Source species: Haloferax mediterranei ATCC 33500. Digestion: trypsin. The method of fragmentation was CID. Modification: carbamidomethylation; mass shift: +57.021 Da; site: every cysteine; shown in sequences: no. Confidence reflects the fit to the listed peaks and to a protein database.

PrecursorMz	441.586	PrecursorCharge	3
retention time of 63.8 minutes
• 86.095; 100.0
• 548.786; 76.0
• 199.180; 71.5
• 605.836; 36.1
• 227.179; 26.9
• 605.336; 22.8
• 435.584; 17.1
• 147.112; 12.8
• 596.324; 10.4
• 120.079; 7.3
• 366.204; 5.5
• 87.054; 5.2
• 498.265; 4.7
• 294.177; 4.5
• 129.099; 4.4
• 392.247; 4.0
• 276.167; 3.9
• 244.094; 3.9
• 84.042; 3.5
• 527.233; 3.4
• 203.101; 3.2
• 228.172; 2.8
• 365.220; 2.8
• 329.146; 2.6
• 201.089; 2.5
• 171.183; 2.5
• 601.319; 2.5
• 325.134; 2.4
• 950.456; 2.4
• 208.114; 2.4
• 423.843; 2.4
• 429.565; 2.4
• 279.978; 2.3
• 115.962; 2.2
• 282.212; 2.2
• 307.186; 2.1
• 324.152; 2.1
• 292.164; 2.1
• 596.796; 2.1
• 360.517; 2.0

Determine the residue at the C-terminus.
K, lysine.

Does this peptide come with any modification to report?
Modifications to report: none.

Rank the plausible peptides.
LLTTRPFEAFK
Assignment confidence: firm, 99%

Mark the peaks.
86.095 -> imm L/I | 120.079 -> imm F | 147.112 -> y1+ | 199.180 -> a2+ | 203.101 -> internal-TT | 227.179 -> b2+ | 276.167 -> y2-H2O+ | 294.177 -> y2+ | 365.220 -> y3+ | 435.584 -> prec-H2O+++ | 498.265 -> y8++ | 548.786 -> y9++ | 596.324 -> y10-H2O++ | 605.336 -> y10++

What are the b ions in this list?
b2.

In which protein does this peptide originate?
Abhydrolase domain-containing 18 (HFX_1776, I3R5H1), residues 27 to 37; it is shared, with other genes numbering 1.